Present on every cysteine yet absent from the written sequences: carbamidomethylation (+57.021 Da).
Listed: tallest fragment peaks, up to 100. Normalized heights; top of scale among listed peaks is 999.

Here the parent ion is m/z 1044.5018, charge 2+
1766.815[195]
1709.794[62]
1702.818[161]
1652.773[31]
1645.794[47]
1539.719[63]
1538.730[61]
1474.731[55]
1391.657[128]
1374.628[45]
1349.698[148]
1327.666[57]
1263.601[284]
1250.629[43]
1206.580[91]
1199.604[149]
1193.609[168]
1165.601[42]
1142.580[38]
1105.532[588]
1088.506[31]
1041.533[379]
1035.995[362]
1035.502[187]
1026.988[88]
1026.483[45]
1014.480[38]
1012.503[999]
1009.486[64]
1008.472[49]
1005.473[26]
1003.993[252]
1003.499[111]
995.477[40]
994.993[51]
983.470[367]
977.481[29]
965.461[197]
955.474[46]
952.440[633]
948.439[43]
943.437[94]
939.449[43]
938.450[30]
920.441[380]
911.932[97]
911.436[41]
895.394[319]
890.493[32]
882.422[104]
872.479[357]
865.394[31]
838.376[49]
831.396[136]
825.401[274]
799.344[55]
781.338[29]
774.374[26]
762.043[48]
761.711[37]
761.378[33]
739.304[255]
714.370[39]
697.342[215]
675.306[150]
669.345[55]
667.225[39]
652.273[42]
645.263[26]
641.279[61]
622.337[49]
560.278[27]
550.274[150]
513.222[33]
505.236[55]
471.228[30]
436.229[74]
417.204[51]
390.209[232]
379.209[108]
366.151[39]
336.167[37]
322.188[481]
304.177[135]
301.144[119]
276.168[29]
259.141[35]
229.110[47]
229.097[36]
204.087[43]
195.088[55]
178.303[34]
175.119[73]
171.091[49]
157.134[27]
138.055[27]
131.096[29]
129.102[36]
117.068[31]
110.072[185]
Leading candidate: AIHGGNFQGTPIGVSM(+15.99)DNTR [0.99]
Molecular formula: C87H138N28O30S
Monoisotopic mass: 2086.9854 Da
Share of listed intensity explained: 80%
Bond coverage: 18 of 19
Ion assignments: y1 (175.12); y2 (276.17); y3 (390.21); y4 (505.24); y5 (652.27); y6 (739.30); y7 (838.38); y8 (895.39); y9 (1008.47); y10 (1105.53); y11 (1206.58); y12 (1263.60); y13 (1391.66); y14 (1538.73); y15 (1652.77); y16 (1709.79); y17 (1766.82); y18++ (952.44); b3 (322.19); b4 (379.21); b5 (436.23); b6 (550.27); b7 (697.34); b8 (825.40); b9 (882.42); b10 (983.47); b12 (1193.61); b13 (1250.63); b14 (1349.70); y2-NH3 (259.14); y6-CH4SO (675.31); y7-CH4SO (774.37); y8-CH4SO (831.40); y10-CH4SO (1041.53); y10-NH3 (1088.51); y11-CH4SO (1142.58); y12-CH4SO (1199.60); y13-CH4SO (1327.67); y13-NH3 (1374.63); y14-CH4SO (1474.73); y16-CH4SO (1645.79); y17-CH4SO (1702.82); y18-CH4SO++ (920.44); y18-H2O++ (943.44); b3-H2O (304.18); b9-NH3 (865.39); b10-H2O (965.46); b19-H2O++ (948.44); a2 (157.13); a7 (669.35); a10 (955.47); a12 (1165.60); precursor-CH4SO++ (1012.50); precursor-H2O++ (1035.50); precursor-NH3++ (1036.00); HG internal (195.09); GGN internal (229.10); HGGN internal (366.15); H immonium (110.07); y14 isotope (1539.72)

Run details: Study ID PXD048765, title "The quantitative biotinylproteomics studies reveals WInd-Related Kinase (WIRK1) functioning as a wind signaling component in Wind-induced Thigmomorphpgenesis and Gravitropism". The sample analysed here came from Arabidopsis thaliana. Mass spectrometer: Orbitrap Fusion Lumos.